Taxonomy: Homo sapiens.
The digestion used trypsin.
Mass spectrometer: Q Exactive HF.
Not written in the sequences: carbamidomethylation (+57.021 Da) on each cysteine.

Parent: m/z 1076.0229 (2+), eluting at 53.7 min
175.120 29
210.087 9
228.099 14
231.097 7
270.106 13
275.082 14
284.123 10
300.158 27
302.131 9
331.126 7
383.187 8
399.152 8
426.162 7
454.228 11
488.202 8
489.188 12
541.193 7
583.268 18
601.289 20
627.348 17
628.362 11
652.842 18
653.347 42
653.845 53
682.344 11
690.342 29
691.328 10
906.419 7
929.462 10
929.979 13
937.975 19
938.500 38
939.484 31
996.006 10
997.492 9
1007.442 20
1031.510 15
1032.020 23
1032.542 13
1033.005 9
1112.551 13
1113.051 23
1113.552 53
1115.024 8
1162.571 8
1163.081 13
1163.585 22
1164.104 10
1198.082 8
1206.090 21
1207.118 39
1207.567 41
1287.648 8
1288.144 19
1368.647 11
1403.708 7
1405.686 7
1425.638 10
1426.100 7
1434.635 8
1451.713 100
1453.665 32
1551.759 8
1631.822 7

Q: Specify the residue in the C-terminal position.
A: R (arginine).

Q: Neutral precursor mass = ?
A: It comes to 2150.031 Da, via (m/z − 1.00728) × 2.

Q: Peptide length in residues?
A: 19 residues.

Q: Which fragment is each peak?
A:
y12: 1451.71
y10: 1207.57
y1: 175.12
y5: 690.34
b3: 300.16
b6: 601.29
b10: 1031.51
b7-H2O: 682.34
b5-H2O: 454.23
int. TDN: 331.13
y7: 906.42

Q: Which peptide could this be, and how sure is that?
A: ALDATEVPFSITTDNLQCR, confident, 99%

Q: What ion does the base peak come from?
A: The ion y12 accounts for m/z 1451.713: the last 12 residues (PFSITTDNLQCR), charge 1+.

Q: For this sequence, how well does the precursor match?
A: The calculated value is m/z 1076.0230, and the resulting error is -0.1 ppm.

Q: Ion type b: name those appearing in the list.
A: b3, b6 and b10.